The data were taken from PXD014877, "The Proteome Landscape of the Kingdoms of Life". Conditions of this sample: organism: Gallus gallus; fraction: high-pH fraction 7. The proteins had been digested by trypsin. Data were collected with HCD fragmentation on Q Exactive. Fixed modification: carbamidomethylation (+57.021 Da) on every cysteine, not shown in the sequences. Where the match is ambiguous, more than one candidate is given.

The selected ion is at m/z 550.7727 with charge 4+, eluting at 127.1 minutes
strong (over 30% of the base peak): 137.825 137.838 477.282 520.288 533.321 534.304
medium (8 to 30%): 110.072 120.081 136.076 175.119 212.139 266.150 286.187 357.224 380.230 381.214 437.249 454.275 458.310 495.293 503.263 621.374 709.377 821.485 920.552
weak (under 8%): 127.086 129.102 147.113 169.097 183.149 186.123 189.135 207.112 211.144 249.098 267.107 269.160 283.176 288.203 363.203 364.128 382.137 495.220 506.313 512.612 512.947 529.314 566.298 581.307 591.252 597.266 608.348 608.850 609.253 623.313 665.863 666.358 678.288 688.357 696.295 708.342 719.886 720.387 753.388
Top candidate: EHDLNSSSDSAHVSLYGLLR (confidence 0.99)
Mods: none
Molecular formula: C93H146N28O34
Theoretical neutral mass: 2199.0556 Da
Precursor error: +2.8 ppm
Share of listed intensity explained: 23%
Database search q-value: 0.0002
Measured neutral mass: 2199.062 Da
Order not fixed by the main ion series: E1-H2, N5-S6, S10-A11, S14-L15, G17-L18
Annotated peaks: imm. Y at 136.076, imm. H at 110.072, y7 at 821.485, y4 at 458.310, y13++ at 709.377, y1 at 175.119, HVSL internal at 437.249, y5 at 621.374, y8 at 920.552, b3 at 382.137, b2 at 267.107, b3-H2O at 364.128, y2 at 288.203, y12++ iso1 at 666.358, y12++ at 665.863, b2-H2O at 249.098, y11++ iso1 at 608.850, y11++ at 608.348, y9++ at 529.314, b6 at 696.295, b6-H2O at 678.288, b4 at 495.220, b5-H2O at 591.252